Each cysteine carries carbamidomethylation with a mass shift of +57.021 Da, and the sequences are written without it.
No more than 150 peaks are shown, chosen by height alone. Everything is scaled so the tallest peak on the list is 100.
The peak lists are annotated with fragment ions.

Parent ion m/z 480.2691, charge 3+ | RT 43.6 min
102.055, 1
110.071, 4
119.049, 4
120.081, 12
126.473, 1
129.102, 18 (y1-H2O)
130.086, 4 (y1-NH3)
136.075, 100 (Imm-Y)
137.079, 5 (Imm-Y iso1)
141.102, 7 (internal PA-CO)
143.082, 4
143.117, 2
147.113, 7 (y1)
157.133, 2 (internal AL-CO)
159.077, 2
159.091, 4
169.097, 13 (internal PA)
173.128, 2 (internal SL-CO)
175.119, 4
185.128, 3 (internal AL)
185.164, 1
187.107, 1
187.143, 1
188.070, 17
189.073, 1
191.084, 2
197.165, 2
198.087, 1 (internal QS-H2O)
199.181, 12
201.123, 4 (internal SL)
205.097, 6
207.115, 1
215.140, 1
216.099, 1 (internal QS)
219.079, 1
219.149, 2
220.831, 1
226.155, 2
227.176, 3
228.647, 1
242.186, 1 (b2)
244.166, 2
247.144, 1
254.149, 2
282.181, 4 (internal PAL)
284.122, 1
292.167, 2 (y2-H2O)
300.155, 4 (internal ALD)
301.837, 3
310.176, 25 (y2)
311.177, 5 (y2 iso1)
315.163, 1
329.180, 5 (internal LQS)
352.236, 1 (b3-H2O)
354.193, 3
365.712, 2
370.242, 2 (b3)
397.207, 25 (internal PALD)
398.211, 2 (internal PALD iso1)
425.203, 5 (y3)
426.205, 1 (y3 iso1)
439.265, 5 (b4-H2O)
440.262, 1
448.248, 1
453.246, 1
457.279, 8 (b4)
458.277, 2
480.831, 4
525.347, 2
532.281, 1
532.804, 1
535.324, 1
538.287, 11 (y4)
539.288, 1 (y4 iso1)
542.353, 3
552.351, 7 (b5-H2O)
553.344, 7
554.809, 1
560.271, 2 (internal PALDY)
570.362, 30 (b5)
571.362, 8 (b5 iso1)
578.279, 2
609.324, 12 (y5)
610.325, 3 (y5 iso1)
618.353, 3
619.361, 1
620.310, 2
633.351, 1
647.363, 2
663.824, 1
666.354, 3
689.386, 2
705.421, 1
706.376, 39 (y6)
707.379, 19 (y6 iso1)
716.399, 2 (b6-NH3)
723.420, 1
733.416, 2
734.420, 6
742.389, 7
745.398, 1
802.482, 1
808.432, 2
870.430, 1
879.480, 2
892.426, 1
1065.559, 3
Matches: {"KLQSLYPALDYK": "99%"}
PTMs: none; Formula: C68H107N15O19; Precursor mass error: -0.9 ppm; Matched intensity: 69%; Cleavages seen: 10 of 11; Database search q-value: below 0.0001; Species: Sordaria macrospora; Observed mass: 1437.785 Da; Residues the ladder does not order: K1-L2

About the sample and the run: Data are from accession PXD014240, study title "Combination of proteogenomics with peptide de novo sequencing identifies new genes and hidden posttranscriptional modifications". Organism: Sordaria macrospora. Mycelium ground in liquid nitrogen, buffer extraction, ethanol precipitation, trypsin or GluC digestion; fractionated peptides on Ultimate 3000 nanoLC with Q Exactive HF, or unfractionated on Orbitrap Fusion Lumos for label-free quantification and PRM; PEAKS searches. Conditions of this sample: strain: R19027 (wild type); genotype: wild type; genome: PRJNA391581; material: mycelium; time: 7 days; medium: BMM liquid medium; method: trypsin digestion, pH 8. Enzyme: trypsin.